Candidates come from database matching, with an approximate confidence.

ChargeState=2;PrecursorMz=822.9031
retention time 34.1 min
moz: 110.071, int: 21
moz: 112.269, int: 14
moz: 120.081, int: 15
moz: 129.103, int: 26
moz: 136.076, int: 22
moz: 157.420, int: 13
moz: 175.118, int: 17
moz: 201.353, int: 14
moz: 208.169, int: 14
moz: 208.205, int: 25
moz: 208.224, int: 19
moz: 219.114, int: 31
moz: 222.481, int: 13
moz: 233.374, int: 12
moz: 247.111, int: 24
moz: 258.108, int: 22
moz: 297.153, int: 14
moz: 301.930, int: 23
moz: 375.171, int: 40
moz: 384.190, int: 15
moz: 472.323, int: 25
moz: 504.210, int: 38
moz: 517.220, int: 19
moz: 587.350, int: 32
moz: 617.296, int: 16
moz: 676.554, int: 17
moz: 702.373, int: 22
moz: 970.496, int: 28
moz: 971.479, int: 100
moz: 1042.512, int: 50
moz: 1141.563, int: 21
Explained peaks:
175.118  y1 +R
472.323  y4 +LLA
587.350  y5 +D
702.373  y6 +N[+0.9840]
971.479  y9 +PGD
1042.512  y10 +A
1141.563  y11 +V
247.111  b2 +M[+15.9949]V
375.171  b3 +Q
504.210  b4 +E
219.114  a2
258.108  internal QE
Interpretation: M[+15.9949]VQEVAPGDN[+0.9840]DLLAR
Assignment confidence: confident, 99%
Alternatives: none
Modifications: oxidation on M1 and deamidation on N10 | Formula: C68H113N19O26S | Bonds covered: 9 of 14 | Stretches of unproven order: M1-V2, P7-D9, L12-A14

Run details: Peptides were generated by digestion with trypsin. The mass spectrometer used was Q Exactive, with HCD as the fragmentation method.